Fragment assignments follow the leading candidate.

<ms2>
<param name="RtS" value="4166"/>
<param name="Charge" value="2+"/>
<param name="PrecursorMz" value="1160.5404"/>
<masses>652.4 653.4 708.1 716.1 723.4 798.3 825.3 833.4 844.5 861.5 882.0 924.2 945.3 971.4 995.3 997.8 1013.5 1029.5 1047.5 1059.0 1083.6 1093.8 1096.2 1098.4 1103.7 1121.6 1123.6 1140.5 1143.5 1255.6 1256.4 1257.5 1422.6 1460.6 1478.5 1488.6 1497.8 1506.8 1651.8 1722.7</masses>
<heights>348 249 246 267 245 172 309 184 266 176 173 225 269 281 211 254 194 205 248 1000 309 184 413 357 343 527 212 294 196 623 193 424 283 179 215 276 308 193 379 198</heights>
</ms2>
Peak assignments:
| m/z | ion |
|---|---|
| 652.4 | y6 |
| 723.4 | y7 |
| 971.4 | y9 |
| 1143.5 | y11 |
| 1478.5 | y14 |
| 1460.6 | y14-H2O |
| 825.3 | b8-NH3 |
Best match: AGSVWVNQYDGGDM(ox)TAPFGGFK - 90%
PTMs: oxidation on M14; Chemical formula: C104H146N26O33S; Calculated mass: 2319.0266 Da; Precursor mass error: +17.1 ppm; Backbone bonds with an ion: 5 of 21; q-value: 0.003

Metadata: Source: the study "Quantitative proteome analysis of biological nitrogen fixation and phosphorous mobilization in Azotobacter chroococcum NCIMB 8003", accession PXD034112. Experimental condition: organism: Azotobacter chroococcum; strain: NCIMB 8003; material: cells. The protein sample was treated with trypsin for digestion. These are CID spectra acquired on Orbitrap Fusion. MS2 resolution: low (0.5 m/z tolerance).